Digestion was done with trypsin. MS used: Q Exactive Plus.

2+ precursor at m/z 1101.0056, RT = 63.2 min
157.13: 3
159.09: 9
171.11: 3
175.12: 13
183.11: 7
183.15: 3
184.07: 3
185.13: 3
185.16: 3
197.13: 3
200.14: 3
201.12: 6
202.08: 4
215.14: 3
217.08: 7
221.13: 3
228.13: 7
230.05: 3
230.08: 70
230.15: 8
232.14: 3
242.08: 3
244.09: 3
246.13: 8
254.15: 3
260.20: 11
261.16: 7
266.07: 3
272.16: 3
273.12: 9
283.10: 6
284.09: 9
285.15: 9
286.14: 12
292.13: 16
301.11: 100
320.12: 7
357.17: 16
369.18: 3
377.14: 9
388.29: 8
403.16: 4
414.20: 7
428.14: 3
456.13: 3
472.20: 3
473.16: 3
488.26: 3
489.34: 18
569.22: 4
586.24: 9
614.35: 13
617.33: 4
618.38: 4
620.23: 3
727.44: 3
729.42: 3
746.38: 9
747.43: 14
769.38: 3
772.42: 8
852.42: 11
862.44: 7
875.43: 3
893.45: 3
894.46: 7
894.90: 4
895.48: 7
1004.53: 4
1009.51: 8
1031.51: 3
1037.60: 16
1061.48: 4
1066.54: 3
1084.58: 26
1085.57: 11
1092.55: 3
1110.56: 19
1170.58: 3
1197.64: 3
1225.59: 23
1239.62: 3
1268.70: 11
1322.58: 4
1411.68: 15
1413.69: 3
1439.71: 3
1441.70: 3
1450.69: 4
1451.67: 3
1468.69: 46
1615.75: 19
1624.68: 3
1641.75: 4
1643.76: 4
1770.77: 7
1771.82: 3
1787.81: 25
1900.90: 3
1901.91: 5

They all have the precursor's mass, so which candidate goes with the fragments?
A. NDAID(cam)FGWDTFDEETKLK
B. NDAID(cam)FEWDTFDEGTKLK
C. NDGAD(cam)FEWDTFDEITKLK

It's A: NDAID(cam)FGWDTFDEETKLK. The number of matched b and y ions is 18 for A, 11 for B and 4 for C.

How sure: 90%
Fragment matches:
internal AI-CO: 157.13
Imm-W: 159.09
internal AI: 185.13
a2+: 202.08
internal DT: 217.08
b2+: 230.08
internal TK: 230.15
y2+: 260.20
a3+: 273.12
b3-H2O+: 283.10
b3-NH3+: 284.09
internal ID(cam): 286.14
internal D(cam)F-CO: 292.13
b3+: 301.11
internal D(cam)F: 320.12
internal AID(cam): 357.17
internal D(cam)FG: 377.14
y3+: 388.29
internal WDT: 403.16
b4+: 414.20
internal DAID(cam): 472.20
y4+: 489.34
b5-NH3+: 569.22
b5+: 586.24
y5+: 618.38
y6-H2O+: 729.42
y6+: 747.43
y7+: 862.44
y8+: 1009.51
y9-H2O+: 1092.55
y9+: 1110.56
y10+: 1225.59
y11+: 1411.68
y12-H2O+: 1450.69
y12-NH3+: 1451.67
y12+: 1468.69
y13+: 1615.75
y14-NH3+: 1770.77
y14+: 1787.81
y15+: 1900.90
y15+ M+1: 1901.91